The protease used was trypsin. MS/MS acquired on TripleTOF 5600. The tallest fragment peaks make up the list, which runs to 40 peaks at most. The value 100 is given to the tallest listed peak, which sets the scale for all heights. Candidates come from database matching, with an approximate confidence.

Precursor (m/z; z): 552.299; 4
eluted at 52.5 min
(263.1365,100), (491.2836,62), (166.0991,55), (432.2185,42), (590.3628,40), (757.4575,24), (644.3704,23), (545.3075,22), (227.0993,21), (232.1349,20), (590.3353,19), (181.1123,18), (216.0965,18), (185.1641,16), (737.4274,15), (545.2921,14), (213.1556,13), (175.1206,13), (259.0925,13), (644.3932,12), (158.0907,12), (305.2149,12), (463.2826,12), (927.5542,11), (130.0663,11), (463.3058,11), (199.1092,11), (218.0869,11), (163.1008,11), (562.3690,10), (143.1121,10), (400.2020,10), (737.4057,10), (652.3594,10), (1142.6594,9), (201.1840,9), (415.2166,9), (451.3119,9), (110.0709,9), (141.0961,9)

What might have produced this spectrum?
[iTRAQ8plex]-WVFPETNTGIIVLAEGR
Certainty: 0.99

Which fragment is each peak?
y1-NH3 158.09 | y1 175.12 | int. IV-CO 185.16 | int. PE-CO 199.11 | int. IV 213.16 | int. TN 216.10 | int. PE 227.10 | y2 232.13 | whole tag 305.21 | y4 432.22 | a1 463.31 | b1 491.28 | y5 545.31 | a2 562.37 | b2 590.36 | y6 644.37 | b3 737.43 | y7 757.46 | y9 927.55 | y11 1142.66

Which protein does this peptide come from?
Adenosylhomocysteinase (Ahy_B03g061767, A0A444ZRU7), residues 378 to 394.

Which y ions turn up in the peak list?
y1, y2, y4, y5, y6, y7, y9 and y11.

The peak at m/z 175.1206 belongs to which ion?
Ion y1 is the peak at m/z 175.1206: the last residue (R), charge 1+.